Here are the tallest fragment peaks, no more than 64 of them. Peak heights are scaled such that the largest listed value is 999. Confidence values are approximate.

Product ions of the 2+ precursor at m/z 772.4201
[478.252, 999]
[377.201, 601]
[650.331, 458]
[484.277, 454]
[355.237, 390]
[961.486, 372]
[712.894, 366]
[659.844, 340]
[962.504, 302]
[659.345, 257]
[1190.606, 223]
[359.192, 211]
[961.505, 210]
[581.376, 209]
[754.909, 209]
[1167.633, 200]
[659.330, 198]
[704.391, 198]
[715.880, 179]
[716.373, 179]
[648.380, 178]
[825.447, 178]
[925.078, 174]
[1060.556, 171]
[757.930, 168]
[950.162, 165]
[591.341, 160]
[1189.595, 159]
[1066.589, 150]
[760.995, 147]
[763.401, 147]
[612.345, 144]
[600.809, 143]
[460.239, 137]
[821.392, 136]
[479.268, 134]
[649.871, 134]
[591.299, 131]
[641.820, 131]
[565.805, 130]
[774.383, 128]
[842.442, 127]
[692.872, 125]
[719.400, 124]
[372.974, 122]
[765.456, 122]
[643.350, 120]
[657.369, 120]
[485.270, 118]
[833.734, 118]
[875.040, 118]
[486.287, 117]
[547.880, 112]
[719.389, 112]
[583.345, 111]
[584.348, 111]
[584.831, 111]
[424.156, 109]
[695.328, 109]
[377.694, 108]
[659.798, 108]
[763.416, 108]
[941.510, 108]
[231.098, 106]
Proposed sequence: LLQEVNQQLTKET
P(correct): 0.99
Chemical formula: C66H114N18O24; Explained intensity: 52%; Cleavages seen: 11 of 12; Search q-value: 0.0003; Taxon: Mus musculus; Observed mass: 1542.826 Da; Residues whose order the peaks leave open: N6-Q7
Marked peaks: 231.098 [y2-H2O]; 355.237 [b3]; 359.192 [y3-H2O]; 377.201 [y3]; 460.239 [y4-H2O]; 478.252 [y4]; 484.277 [b4]; 583.345 [b5]; 591.341 [y5]; 648.380 [b11²⁺]; 650.331 [y11-H2O²⁺]; 659.330 [y11²⁺]; 704.391 [b12-NH3²⁺]; 712.894 [b12²⁺]; 715.880 [y12²⁺]; 719.389 [y6]; 763.416 [parent-H2O²⁺]; 825.447 [b7]; 961.486 [y8]; 1060.556 [y9]; 1066.589 [b9]; 1167.633 [b10]; 1189.595 [y10]; 1190.606 [y10 isotope]

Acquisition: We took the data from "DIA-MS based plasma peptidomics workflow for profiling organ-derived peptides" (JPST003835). Sampled organism(s): Mus musculus. Sample conditions: material: muscle; extract: endogenous peptide extract. The peptides were analyzed without enzymatic digestion. Measured on timsTOF HT.